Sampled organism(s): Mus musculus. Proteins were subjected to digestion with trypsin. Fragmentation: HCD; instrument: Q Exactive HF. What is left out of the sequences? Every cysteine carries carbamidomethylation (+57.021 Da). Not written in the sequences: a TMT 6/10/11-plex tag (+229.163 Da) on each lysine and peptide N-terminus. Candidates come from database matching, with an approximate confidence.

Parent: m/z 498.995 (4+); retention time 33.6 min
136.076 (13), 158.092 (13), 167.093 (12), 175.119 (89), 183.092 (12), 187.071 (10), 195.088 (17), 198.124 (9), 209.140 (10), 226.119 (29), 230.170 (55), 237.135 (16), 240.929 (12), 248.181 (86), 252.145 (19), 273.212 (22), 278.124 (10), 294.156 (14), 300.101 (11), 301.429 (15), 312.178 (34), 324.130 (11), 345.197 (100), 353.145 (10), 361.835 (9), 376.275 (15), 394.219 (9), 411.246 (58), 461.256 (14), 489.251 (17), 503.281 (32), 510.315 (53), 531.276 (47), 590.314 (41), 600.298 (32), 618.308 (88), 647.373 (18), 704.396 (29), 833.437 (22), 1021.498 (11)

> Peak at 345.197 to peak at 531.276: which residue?
Observed 186.079, residue mass 186.079, matched to tryptophan (W).

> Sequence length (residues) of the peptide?
It contains 15 residues.

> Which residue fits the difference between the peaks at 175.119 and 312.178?
Peak-to-peak difference 137.059; matches histidine (H), residue mass 137.059.

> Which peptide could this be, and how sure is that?
DWSPQEGMEGHVVHR
Chance of being right: 0.99

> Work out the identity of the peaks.
m/z 158.092: y1-NH3
m/z 167.093: int GH-CO
m/z 175.119: y1
m/z 187.071: int EG
m/z 195.088: int GH
m/z 198.124: int PQ-CO
m/z 209.140: int HV-CO
m/z 226.119: int PQ
m/z 230.170: whole tag
m/z 237.135: int HV
m/z 294.156: int GHV
m/z 312.178: y2
m/z 324.130: int EGH
m/z 345.197: b1
m/z 394.219: y3-NH3
m/z 411.246: y3
m/z 503.281: a2
m/z 510.315: y4
m/z 531.276: b2
m/z 590.314: a3
m/z 600.298: b3-H2O
m/z 618.308: b3
m/z 647.373: y5
m/z 704.396: y6
m/z 833.437: y7
m/z 1021.498: y9

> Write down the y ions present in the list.
y1, y2, y3, y4, y5, y6, y7 and y9.

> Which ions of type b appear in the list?
b1, b2 and b3.

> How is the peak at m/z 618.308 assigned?
m/z 618.308 is identified as b3, representing the first 3 residues (DWS), charge 1+.